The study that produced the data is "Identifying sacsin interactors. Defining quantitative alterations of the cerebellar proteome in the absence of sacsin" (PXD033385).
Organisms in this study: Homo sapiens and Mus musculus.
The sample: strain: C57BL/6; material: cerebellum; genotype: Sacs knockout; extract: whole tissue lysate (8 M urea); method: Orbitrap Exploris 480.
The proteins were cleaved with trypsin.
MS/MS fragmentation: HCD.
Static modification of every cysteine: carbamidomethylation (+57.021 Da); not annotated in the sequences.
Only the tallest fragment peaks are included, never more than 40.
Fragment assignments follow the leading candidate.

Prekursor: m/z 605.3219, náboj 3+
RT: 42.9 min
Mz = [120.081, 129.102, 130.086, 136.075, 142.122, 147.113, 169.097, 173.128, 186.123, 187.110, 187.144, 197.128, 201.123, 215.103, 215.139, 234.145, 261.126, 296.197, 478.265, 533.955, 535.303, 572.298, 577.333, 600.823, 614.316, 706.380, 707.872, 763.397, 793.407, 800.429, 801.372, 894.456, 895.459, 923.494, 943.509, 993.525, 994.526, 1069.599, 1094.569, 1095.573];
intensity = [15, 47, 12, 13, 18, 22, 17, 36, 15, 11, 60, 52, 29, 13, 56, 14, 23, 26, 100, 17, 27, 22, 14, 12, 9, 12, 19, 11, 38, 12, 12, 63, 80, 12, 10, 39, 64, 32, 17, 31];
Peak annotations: 478.265 [y8-NH3++], 129.102 [y1-H2O], 1069.599 [y9], 535.303 [y9++], 147.113 [y1], 572.298 [y15+++], 707.872 [y12++], 533.955 [y14+++], 215.103 [b2], 130.086 [y1-NH3], 600.823 [y10++], 800.429 [y14++], 187.110 [a2], 614.316 [b6]
Proposed peptide: VDGKDVMPEVNRVLDK (good)
Modified residues: none | Chemical formula: C77H132N22O26S | Calculated monoisotopic mass: 1812.9404 Da | Mass error: +1.9 ppm | Share of listed intensity explained: 32% | Cleavages seen: 6 of 15 | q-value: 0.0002 | Observed mass: 1812.944 Da | Order not fixed by the main ion series: G3-K4, D5-V6, P8-D15
Probable second peptide in the scan: ITVTSEVPFSK (2+), giving 215.139 [b2], 234.145 [y2], 577.333 [y5], 706.380 [y6], 793.407 [y7], 894.456 [y8], 993.525 [y9], 1094.569 [y10]